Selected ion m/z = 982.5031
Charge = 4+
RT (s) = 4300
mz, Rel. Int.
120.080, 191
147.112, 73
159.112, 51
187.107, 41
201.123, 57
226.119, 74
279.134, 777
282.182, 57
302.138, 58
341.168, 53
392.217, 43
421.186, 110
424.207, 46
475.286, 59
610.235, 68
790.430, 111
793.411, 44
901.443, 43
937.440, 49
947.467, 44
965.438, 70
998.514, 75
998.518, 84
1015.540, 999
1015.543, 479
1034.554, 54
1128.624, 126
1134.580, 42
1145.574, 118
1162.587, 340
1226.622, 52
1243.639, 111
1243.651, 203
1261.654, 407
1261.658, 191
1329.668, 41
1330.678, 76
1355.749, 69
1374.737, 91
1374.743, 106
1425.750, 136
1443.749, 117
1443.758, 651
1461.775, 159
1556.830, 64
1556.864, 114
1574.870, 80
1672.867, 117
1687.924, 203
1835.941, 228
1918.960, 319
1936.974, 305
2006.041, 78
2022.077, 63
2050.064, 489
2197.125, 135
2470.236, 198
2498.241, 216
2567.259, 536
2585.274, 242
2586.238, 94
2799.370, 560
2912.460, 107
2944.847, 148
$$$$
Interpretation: LVQTVHDLQGTITHEYTLFN(-17.03)GFSVDLPQDTVNTLK 0.35
Fragment matches: y1 (147.11), y4 (475.29), y7 (790.43), y9 (1015.54), y10 (1128.62), y11 (1243.65), y31^3 (1162.59), b7 (793.41), b9 (1034.55), b15 (1672.87), b16 (1835.94), b17 (1936.97), b18 (2050.06), b19 (2197.13), b22 (2498.24), b23 (2585.27), b25 (2799.37), b26 (2912.46), y9-NH3 (998.51), y11-NH3 (1226.62), b17-H2O (1918.96), b23-H2O (2567.26), a18 (2022.08), a22 (2470.24), int SV-CO (159.11), int SV (187.11), int TV (201.12), int PQ (226.12), imm F (120.08)

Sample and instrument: Proteolysis: trypsin.